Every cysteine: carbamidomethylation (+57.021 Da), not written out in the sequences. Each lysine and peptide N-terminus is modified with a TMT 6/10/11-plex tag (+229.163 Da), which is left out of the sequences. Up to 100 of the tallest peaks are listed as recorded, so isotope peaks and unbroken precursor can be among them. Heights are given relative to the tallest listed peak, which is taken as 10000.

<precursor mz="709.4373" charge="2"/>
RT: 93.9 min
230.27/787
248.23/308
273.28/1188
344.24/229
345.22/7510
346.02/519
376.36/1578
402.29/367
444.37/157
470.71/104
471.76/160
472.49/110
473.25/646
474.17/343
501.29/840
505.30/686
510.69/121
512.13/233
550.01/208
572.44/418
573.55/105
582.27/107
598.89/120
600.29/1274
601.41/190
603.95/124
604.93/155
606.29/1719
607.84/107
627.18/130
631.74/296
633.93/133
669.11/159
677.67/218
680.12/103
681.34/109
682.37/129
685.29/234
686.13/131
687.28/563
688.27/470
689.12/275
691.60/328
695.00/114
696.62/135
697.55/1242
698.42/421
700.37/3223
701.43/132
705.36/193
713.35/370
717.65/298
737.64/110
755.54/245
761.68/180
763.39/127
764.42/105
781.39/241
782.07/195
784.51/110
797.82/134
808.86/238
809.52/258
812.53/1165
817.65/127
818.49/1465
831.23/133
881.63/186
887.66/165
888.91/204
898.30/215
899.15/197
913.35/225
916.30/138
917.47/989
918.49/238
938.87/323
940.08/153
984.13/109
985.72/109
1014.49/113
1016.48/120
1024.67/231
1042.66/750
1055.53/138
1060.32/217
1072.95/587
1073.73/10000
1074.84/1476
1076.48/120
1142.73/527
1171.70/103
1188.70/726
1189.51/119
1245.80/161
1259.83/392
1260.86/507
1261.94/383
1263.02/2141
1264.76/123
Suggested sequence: N[+0.9840]GVVLVTEK - 0.98
Monoisotopic mass: 1416.8594 Da
Precursor mass error: +0.5 ppm
Explained intensity: 63%
Species: Paratrimastix pyriformis
Peaks accounted for:
b1+	345.22
y1+	376.36
b2+	402.29
a3+	473.25
b3+	501.29
y2+	505.30
a4+	572.44
b4+	600.29
b4+ M+1	601.41
y3+	606.29
y4-H2O+	687.28
p-H2O++	700.37
b5+	713.35
b6+	812.53
y5+	818.49
y6+	917.47
y6+ M+1	918.49
b8-H2O+	1024.67
b8+	1042.66
y8+	1073.73
y8+ M+1	1074.84

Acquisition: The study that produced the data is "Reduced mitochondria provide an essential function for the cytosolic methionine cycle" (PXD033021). The analysed material came from Paratrimastix pyriformis. Sample details: material: cells; tmt channels: differential centrifugation subcellular fractions (LOPIT). Protease for the digest: trypsin. Measured on Orbitrap Fusion (CID). Fragment m/z values are accurate only to about 0.5.